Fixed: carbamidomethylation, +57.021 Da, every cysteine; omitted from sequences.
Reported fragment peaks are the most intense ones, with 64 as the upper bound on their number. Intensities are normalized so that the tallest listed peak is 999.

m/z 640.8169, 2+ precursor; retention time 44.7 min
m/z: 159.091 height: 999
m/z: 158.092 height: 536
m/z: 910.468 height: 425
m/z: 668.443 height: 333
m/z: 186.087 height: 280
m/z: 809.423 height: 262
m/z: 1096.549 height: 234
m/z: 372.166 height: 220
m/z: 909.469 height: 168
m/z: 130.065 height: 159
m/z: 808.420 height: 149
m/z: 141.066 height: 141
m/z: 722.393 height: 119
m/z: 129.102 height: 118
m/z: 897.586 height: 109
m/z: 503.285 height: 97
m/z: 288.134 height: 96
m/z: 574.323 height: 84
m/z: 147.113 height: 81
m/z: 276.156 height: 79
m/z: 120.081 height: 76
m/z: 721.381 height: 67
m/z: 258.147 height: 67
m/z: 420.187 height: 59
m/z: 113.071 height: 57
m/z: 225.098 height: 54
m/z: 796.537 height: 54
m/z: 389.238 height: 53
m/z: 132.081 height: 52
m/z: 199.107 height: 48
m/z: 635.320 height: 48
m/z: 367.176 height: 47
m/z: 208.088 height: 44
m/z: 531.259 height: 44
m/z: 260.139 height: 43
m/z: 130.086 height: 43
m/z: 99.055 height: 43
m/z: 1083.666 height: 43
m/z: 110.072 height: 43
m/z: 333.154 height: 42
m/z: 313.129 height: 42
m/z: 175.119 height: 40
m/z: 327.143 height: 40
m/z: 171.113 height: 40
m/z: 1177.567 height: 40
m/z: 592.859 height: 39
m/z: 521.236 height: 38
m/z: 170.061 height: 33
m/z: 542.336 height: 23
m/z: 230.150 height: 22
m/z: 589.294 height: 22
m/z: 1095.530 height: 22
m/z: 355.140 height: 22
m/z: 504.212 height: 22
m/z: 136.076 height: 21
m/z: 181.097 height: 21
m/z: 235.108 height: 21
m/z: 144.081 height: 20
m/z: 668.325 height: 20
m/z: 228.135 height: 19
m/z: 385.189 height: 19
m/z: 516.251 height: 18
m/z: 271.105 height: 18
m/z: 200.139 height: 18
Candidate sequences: {"NAWTSFANIEK": "99%"}
PTMs: none | Elemental formula: C58H85N15O18 | Precursor mass error: -0.4 ppm | Intensity explained: 54% | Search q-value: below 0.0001 | Source protein: Aminopeptidase N (RAM_34975, A0A9R0P384) | Location: 347-357 | Species: Amycolatopsis mediterranei | Stretches of unproven order: N1-A2
Matched peaks: immonium W (159.09), a2 (158.09), b2 (186.09), b3 (372.17), y8 (909.47), y7 (808.42), y1-H2O (129.10), y4 (503.29), int WT (288.13), y5 (574.32), y1 (147.11), y2 (276.16), immonium F (120.08), y6 (721.38), y2-H2O (258.15), int SFAN (420.19), y3 (389.24), int WT-CO (260.14), y1-NH3 (130.09), int FAN (333.15), y9 (1095.53), b3-NH3 (355.14), int SF (235.11), int NI (228.14), int NI-CO (200.14)

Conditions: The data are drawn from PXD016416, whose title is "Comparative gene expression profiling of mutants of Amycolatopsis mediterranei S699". The sample analysed here came from Amycolatopsis mediterranei S699. Recorded for this sample: material: cells. Proteins were proteolysed with trypsin. Data acquired on Q Exactive.